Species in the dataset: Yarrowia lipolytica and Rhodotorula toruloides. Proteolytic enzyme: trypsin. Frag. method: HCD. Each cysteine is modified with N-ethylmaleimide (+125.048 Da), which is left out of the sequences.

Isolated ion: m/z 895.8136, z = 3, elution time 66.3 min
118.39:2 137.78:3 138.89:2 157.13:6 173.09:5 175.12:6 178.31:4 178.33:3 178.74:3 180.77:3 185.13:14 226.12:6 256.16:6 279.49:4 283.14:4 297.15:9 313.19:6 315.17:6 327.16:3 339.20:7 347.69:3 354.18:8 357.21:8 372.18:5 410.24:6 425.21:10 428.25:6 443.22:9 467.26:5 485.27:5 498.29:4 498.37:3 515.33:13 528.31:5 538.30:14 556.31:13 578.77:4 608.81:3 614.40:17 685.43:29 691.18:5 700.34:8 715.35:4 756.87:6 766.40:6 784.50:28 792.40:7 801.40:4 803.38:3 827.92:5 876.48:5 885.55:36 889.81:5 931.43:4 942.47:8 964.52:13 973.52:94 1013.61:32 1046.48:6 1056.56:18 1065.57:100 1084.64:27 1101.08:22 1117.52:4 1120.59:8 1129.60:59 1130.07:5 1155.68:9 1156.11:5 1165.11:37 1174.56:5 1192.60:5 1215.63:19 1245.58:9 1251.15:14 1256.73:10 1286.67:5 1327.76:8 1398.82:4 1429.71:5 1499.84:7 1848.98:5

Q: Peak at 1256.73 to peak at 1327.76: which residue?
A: A difference of 71.03 is observed; it matches alanine (A), residue mass 71.04.

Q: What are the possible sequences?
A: {"IAATAGAPSPPHDTAATAAQTVAVQVLR": "99%"}

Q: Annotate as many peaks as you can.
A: 175.12 [y1] | 515.33 [y4] | 614.40 [y5] | 685.43 [y6] | 784.50 [y7] | 885.55 [y8] | 1013.61 [y9] | 1084.64 [y10] | 1155.68 [y11] | 1256.73 [y12] | 1327.76 [y13] | 1499.84 [y15] | 876.48 [y17^2+] | 1848.98 [y18] | 973.52 [y19^2+] | 1065.57 [y21^2+] | 1101.08 [y22^2+] | 1129.60 [y23^2+] | 1165.11 [y24^2+] | 1215.63 [y25^2+] | 1251.15 [y26^2+] | 1286.67 [y27^2+] | 185.13 [b2] | 256.16 [b3] | 357.21 [b4] | 428.25 [b5] | 485.27 [b6] | 556.31 [b7] | 1429.71 [b16] | 715.35 [b16^2+] | 801.40 [b18^2+] | 498.29 [y4-NH3] | 964.52 [y19-H2O^2+] | 1056.56 [y21-H2O^2+] | 1120.59 [y23-H2O^2+] | 1156.11 [y24-H2O^2+] | 339.20 [b4-H2O] | 410.24 [b5-H2O] | 467.26 [b6-H2O] | 538.30 [b7-H2O] | 756.87 [b17-H2O^2+] | 827.92 [b19-H2O^2+] | 942.47 [b21-H2O^2+] | 157.13 [a2] | 528.31 [a7] | 889.81 [precursor-H2O^3+] | 173.09 [int(AT)] | 226.12 [int(GAP)] | 297.15 [int(AGAP)] | 315.17 [int(AATA)] | 372.18 [int(TAAQ)]

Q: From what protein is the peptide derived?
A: SEC7 domain-containing protein (AAT19DRAFT_16261, A0A2T0A663, Rhodotorula toruloides), residues 1128 to 1155 (other genes whose proteins hold it: 1).

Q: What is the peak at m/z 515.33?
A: What appears at m/z 515.33 is y4, namely the last 4 residues (QVLR), charge 1+.